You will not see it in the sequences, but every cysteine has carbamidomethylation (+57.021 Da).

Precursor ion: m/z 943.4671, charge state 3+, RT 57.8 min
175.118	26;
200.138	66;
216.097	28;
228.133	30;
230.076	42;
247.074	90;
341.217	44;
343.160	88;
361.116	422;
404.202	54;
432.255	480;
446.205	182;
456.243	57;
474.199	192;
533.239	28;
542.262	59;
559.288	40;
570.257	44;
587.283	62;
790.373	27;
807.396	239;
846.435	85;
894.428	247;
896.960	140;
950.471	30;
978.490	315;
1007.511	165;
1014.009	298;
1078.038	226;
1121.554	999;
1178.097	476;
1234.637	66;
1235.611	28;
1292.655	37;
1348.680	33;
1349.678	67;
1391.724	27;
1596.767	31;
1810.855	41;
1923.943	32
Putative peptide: MDNLLSQAYTSGRVDAVLSPYDGISR
Confidence: firm
Not ruled out: none in contention
PTMs: none
Molecular formula: C121H194N34O42S
Mass error: -0.6 ppm
Intensity explained: 93%
Cleavages seen: 14 of 25
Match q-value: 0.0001
Protein: ABC transporter (MSMEG_1704, A0QT42)
Protein positions: 227-252
Precursor neutral mass: 2827.379 Da
Order not shown by the fragments: M1-D2, S11-V17, P20-D22, G23-S25
Identified fragments: {"y1": 175.118, "internal NL-CO": 200.138, "internal SQ": 216.097, "internal NL": 228.133, "internal DN": 230.076, "b2": 247.074, "internal NLL": 341.217, "internal DNL": 343.160, "b3": 361.116, "y7^2+": 404.202, "y4": 432.255, "a4": 446.205, "internal DNLL": 456.243, "b4": 474.199, "a5": 559.288, "b5-NH3": 570.257, "b5": 587.283, "y7-NH3": 790.373, "y7": 807.396, "y16^2+": 846.435, "y8": 894.428, "y17^2+": 896.960, "y18^2+": 978.490, "y9": 1007.511, "y19^2+": 1014.009, "y20^2+": 1078.038, "y21^2+": 1121.554, "y22^2+": 1178.097, "y23^2+": 1234.637}

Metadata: The biological source of the sample is Mycolicibacterium smegmatis. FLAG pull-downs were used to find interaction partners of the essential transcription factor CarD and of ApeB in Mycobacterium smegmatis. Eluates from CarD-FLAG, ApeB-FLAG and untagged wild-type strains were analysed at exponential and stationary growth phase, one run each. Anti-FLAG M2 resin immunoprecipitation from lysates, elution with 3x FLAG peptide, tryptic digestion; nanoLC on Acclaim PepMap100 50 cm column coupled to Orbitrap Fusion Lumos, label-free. Recorded for this sample: material: cells; genotype: ApeB-FLAG; treatment: anhydrotetracycline induction; dose: 10 ng/mL anhydrotetracycline; time: stationary phase (24 h); medium: Middlebrook 7H9 with 0.2% glycerol and 0.05% Tween 80; extract: anti-FLAG immunoprecipitation eluate. Proteolysis: trypsin. Measured on Orbitrap Fusion Lumos (HCD).